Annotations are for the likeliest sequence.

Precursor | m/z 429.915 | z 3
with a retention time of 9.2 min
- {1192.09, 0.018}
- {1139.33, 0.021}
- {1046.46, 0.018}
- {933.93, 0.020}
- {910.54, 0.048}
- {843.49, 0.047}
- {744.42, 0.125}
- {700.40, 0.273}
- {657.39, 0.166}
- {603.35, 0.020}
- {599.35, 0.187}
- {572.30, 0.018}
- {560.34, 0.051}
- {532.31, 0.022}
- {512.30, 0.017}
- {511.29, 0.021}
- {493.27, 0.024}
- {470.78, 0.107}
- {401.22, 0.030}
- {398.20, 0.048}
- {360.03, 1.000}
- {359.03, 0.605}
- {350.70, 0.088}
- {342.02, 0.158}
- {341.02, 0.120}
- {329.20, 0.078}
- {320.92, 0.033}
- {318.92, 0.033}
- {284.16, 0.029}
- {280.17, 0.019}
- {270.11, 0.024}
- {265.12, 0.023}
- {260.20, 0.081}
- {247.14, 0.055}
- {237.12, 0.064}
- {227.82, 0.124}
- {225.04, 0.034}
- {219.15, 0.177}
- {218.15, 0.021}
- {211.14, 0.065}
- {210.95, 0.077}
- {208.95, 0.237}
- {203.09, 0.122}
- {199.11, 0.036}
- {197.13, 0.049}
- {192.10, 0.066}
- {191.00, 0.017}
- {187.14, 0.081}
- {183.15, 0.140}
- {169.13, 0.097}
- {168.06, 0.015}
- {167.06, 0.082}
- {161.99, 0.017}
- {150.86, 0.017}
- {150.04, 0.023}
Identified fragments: 219.15 a2, 247.14 b2, 260.20 y2, 329.20 y6 2+, 470.78 y9 2+, 512.30 y10-H2O 2+, 560.34 y5, 657.39 y6, 744.42 y7, 843.49 y8
Candidate: FVTPVSPGDKLK
Est. probability: 99%
Lower-ranked matches: none found
Mods: none
Formula: C60H98N14O17
Calculated monoisotopic mass: 1286.7234 Da
Explained intensity: 17%
Neutral mass: 1286.723 Da

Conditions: The sample: material: bacterial colonies isolated from retail chicken meat; medium: selective agar, microaerobic, 37 °C; extract: whole-cell lysate, in-gel trypsin digest. Protease: trypsin. Measured on Orbitrap Exploris 240.